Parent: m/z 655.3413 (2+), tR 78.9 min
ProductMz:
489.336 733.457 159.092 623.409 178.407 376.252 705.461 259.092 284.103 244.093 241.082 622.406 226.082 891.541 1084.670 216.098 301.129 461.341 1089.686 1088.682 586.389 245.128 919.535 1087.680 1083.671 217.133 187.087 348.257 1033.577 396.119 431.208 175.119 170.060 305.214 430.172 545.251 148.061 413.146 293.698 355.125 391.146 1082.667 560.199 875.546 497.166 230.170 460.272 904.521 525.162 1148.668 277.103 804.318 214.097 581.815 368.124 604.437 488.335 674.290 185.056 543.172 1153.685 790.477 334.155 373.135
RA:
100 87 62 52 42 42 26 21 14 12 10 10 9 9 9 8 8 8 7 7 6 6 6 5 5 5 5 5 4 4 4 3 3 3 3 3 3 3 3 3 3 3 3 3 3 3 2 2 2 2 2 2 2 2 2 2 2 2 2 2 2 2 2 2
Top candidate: (+304.21)-ALPFWNEE (confident)
Mods: a TMTpro tag on the N-terminus
Molecular formula: C56[13C]7H89N11[15N]2O17
Explained intensity: 67%
Cleavages seen: 7 of 7
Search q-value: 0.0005
Neutral mass: 1308.668 Da
Specificity: one end was not made by the enzyme
Order not fixed by the main ion series: none
Peak annotations: y1 (148.061), Imm-W (159.092), int(NE-CO) (216.098), int(PF-CO) (217.133), int(NE-H2O) (226.082), int(NE) (244.093), int(PF) (245.128), y2-H2O (259.092), y2 (277.103), int(WN) (301.129), whole tag (305.214), int(FW) (334.155), a1 (348.257), y3-H2O (373.135), b1 (376.252), y3 (391.146), int(WNE) (430.172), int(PFW) (431.208), a2 (461.341), b2 (489.336), int(PFWN) (545.251), y4-NH3 (560.199), b3 (586.389), int(PFWNE) (674.290), a4 (705.461), b4 (733.457), y6-NH3 (804.318), a5 (891.541), b5 (919.535), b6 (1033.577)

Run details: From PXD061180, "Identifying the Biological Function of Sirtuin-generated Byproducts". This one is from Homo sapiens. Cleaved with trypsin. Fragmentation by HCD; spectra measured on Orbitrap Fusion Lumos.